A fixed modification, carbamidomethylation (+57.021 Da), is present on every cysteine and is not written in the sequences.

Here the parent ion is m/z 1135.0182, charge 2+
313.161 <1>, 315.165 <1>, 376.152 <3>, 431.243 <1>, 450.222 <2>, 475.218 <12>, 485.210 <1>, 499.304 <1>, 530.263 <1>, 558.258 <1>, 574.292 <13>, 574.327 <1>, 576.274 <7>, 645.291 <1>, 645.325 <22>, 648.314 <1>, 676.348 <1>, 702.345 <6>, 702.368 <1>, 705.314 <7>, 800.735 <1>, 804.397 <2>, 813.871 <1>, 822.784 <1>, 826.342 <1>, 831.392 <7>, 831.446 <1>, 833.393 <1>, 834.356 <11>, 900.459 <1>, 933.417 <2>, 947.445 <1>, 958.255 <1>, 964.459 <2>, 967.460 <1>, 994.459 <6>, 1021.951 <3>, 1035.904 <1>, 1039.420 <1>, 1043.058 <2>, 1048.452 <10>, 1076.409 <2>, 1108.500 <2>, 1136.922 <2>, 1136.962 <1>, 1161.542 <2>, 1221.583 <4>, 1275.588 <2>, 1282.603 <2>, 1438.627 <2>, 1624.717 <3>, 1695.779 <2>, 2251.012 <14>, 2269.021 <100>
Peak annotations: y5 = 576.274, y6 +E = 705.314, y7 +E = 834.356, y8 +V = 933.417, y9 +D = 1048.452, y10 +I = 1161.542, y11 +N = 1275.588, y12 +Y = 1438.627, y14 +GE = 1624.717, y15 +A = 1695.779, y17++ +VV = 947.445, b3 +DLM(ox) = 376.152, b4 +V = 475.218, b5 +V = 574.292, b6 +A = 645.325, b7 +G = 702.345, b8 +E = 831.392, b9 +Y = 994.459, b10 +N = 1108.500, b11 +I = 1221.583, y5-H2O = 558.258, precursor = 2269.021
Suggested sequence: DLM(ox)VVAGEYNIDVEEGSEQR
Confidence: 99%
Runners-up: none close
Formula: C94H149N25O38S
Precursor mass error: +0.1 ppm
Backbone bonds with an ion: 13 of 19

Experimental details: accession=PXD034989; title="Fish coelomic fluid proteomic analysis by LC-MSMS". The proteins underwent trypsin digestion. For these measurements the instrument was timsTOF Pro.